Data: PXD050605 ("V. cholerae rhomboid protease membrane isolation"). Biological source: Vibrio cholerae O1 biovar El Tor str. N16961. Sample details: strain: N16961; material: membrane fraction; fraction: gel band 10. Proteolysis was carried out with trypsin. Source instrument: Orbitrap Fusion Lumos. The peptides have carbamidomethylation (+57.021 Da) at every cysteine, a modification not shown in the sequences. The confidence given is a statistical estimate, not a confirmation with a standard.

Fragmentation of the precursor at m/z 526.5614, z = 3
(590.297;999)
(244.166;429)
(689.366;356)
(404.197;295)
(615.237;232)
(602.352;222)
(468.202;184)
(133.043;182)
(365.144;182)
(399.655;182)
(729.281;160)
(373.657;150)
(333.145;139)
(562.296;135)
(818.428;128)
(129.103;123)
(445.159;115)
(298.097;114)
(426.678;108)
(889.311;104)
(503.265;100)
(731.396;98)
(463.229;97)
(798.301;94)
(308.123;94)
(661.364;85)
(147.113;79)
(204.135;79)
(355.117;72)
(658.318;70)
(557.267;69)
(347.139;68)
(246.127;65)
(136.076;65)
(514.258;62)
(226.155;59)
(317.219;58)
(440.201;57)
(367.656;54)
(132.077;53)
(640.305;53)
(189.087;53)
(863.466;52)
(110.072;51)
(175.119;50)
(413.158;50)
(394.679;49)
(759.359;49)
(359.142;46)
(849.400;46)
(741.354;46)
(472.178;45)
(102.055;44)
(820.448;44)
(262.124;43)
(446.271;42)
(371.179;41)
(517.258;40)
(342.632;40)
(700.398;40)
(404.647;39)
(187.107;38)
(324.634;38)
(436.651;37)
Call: CHGIM[Oxidation]NCVSVCPK (confident)
Modifications: oxidation on M5
Calculated monoisotopic mass: 1576.6619 Da
Error: +0.3 ppm
Intensity explained: 58%
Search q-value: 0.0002
Protein match: Succinate dehydrogenase iron-sulfur subunit (VC_2088, Q9KQB2)
Organism: Vibrio cholerae
Precursor neutral mass: 1576.662 Da
Fragment matches:
* 590.30 = y5
* 244.17 = y2
* 689.37 = y6
* 404.20 = y3
* 615.24 = b5
* 468.20 = b4
* 133.04 = a1
* 365.14 = b6^2+
* 729.28 = b6
* 129.10 = y1-H2O
* 445.16 = b7^2+
* 298.10 = b2
* 889.31 = b7
* 503.27 = y4
* 308.12 = b5^2+
* 147.11 = y1
* 355.12 = b3
* 347.14 = CVS internal
* 226.16 = y2-H2O
* 110.07 = imm H
* 849.40 = y7
* 187.11 = VS internal
* 436.65 = b7-NH3^2+